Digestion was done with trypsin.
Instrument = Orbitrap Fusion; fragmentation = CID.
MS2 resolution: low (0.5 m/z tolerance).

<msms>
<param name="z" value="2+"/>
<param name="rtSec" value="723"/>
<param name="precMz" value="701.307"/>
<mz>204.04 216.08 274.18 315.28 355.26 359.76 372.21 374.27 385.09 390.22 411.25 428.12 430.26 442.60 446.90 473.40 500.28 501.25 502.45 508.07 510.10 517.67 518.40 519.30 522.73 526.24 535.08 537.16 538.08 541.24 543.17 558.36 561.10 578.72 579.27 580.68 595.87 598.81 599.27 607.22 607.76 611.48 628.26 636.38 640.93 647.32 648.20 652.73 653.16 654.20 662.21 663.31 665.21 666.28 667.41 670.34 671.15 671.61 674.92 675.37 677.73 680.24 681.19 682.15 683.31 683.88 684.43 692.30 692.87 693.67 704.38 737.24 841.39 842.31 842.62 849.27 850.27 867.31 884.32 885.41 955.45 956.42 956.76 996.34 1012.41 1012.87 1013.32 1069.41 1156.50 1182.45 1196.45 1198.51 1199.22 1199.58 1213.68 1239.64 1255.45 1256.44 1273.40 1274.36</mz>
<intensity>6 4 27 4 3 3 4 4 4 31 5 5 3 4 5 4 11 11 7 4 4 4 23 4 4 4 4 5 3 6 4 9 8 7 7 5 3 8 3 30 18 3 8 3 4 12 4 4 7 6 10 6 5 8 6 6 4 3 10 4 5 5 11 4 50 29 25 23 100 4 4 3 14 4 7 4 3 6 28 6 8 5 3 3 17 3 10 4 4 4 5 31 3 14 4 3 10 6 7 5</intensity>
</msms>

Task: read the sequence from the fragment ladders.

At charge 2+, a precursor m/z of 701.307 gives a neutral mass of 1400.599 Da.

We read the y series from the C-terminus, starting from water plus a proton (19.018):
y2 204.04: +185.02 = a gap that could be A + N, or G + K/Q
y3 390.22: +186.18 = W
y4 518.40: +128.18 = K/Q
y5 647.32: +128.92 = E
y6 704.38: +57.06 = G
y7 841.39: +137.01 = H
y8 955.45: +114.06 = N
y9 1069.41: +113.96 = N
y10 1156.50: +87.09 = S
Interval from the last y ion to the full peptide (MH+): 245.11 = a gap that could be M + N

b series read N-terminus first; origin at a proton (1.007):
b 884.32: +883.31 = a gap of unknown composition
b 1012.41: +128.09 = K/Q
b 1198.51: +186.10 = W
b 1255.45: +56.94 = G
Difference between MH+ less water and the last b ion: 128.15 = K/Q

Reading, N- to C-terminus: <gap 245.11>SNNHGE(K/Q)WG(K/Q) (unresolved stretches are given as masses).

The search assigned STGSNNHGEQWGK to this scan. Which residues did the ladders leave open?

STG weighs 245.101, for the gap of 245.11.
Total: 1400.607 Da calculated, 1400.599 Da from the precursor.

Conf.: 99%
Peak assignments: 204.04 [y2 +GK], 390.22 [y3 +W], 518.40 [y4 +Q], 647.32 [y5 +E], 704.38 [y6 +G], 841.39 [y7 +H], 955.45 [y8 +N], 1069.41 [y9 +N], 1156.50 [y10 +S], 607.22 [y11++ +G], 884.32 [b9], 1012.41 [b10 +Q], 1198.51 [b11 +W], 1255.45 [b12 +G], 372.21 [y3-H2O], 500.28 [y4-H2O], 501.25 [y4-NH3], 430.26 [b5-NH3], 543.17 [b6-H2O], 680.24 [b7-H2O], 681.19 [b7-NH3], 737.24 [b8-H2O], 867.31 [b9-NH3], 670.34 [a7], 692.30 [p-H2O++], 519.30 [y4 isotope], 648.20 [y5 isotope], 682.15 [b7-NH3 isotope], 842.31 [y7 isotope], 885.41 [b9 isotope], 956.42 [y8 isotope], 1256.44 [b12 isotope]